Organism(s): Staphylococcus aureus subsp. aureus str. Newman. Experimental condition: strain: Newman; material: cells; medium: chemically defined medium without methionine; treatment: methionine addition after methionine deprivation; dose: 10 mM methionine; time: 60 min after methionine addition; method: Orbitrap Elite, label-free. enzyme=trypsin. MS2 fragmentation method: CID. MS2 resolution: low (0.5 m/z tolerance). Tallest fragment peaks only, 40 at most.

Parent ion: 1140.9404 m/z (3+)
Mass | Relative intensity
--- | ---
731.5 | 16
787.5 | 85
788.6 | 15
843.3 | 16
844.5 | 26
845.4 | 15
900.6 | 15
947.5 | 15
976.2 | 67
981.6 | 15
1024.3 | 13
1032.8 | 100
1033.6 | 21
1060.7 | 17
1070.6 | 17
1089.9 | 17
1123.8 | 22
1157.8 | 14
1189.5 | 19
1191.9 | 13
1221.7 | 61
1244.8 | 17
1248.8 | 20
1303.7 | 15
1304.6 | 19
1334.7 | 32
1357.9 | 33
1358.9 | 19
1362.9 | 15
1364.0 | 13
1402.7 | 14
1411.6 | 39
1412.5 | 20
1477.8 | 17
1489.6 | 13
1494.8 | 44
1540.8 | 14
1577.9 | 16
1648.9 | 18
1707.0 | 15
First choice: KDLSGVSQTQISLPFISAGENGPLHLEVNLTR [good, 90%]
Chemical formula: C150H246N42O49; Calculated mass: 3419.8049 Da; Precursor mass error: -1.6 ppm; Intensity explained: 42%; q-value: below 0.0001; Source protein: Chaperone protein DnaK (dnaK, A6QHC3); Organism: Staphylococcus aureus; Order not fixed by the main ion series: K1-S4, G5-V6, S7-Q8, T9-Q10, S12-L13, P14-I16, S17-E20, P23-L24, E27-R32
Fragment matches: y6 (731.5), y7 (844.5), y7 M+1 (845.4), y8 (981.6), y19++ (1032.8), y21-H2O++ (1123.8), b11 (1157.8), y22++ (1189.5), y10 (1191.9), y11 (1248.8), y24++ (1303.7), b13 (1357.9), b13 M+1 (1358.9), y12 (1362.9), y12 M+1 (1364.0), y26++ (1411.6), y28++ (1489.6), y16 (1707.0)